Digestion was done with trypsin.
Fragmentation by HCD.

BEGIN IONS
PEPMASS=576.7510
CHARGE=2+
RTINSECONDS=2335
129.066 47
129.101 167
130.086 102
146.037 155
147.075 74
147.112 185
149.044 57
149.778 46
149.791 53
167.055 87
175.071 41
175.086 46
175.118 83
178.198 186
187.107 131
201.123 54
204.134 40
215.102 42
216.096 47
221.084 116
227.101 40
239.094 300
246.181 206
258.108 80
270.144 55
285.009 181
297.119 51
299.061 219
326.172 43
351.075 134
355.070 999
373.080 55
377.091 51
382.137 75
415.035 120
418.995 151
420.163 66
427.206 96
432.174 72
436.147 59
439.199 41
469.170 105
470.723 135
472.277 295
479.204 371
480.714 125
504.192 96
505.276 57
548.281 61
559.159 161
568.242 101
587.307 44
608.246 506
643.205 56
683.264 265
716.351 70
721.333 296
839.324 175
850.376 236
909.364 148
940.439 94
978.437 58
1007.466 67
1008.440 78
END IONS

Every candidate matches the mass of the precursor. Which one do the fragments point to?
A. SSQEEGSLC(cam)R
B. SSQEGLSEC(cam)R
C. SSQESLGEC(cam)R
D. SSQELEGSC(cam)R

D. For the b and y ions, the match counts are 6 for A, 6 for B, 6 for C and 8 for D.

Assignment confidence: almost certain
Assignments: y1 = 175.118; y4 = 479.204; y5 = 608.246; y6 = 721.333; y7 = 850.376; y8 = 978.437; b2 = 175.071; b4 = 432.174; y8-H2O^2+ = 480.714; a2 = 147.075; precursor-NH3^2+ = 568.242